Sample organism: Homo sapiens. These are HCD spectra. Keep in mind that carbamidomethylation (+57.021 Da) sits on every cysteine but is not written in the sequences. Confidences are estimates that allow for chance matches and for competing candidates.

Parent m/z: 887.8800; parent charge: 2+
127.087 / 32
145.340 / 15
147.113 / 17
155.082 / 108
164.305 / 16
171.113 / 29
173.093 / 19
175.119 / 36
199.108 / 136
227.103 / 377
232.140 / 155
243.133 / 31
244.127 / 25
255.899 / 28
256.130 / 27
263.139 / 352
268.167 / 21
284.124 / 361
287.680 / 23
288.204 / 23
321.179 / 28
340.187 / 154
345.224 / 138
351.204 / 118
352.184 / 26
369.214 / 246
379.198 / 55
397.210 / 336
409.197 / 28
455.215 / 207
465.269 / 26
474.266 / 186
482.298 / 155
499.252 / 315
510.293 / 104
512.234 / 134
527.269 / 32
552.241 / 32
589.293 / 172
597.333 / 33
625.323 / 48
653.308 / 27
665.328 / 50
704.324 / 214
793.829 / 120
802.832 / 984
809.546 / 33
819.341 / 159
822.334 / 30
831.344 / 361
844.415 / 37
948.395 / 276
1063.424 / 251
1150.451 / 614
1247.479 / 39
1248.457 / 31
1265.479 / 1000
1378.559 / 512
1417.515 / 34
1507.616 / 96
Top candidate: IGPELDSDEDDDELGR
Assignment confidence: 99%
Close rivals: none in contention
Mods: none
Formula: C71H111N19O34
Monoisotopic mass: 1773.7541 Da
Error: -4.9 ppm
Labelled peaks:
- 127.09: int. GP-CO
- 155.08: int. GP
- 171.11: b2
- 175.12: y1
- 199.11: int. PE-CO
- 227.10: int. PE
- 232.14: y2
- 243.13: int. EL
- 268.17: b3
- 284.12: int. GPE
- 340.19: int. PEL
- 345.22: y3
- 369.21: a4
- 379.20: b4-H2O
- 397.21: b4
- 455.22: int. PELD
- 474.27: y4
- 482.30: a5
- 510.29: b5
- 589.29: y5
- 625.32: b6
- 704.32: y6
- 793.83: y14-H2O^2
- 802.83: y14^2
- 819.34: y7
- 822.33: y15-H2O^2
- 831.34: y15^2
- 948.40: y8
- 1063.42: y9
- 1150.45: y10
- 1247.48: y11-H2O
- 1248.46: y11-NH3
- 1265.48: y11
- 1378.56: y12
- 1507.62: y13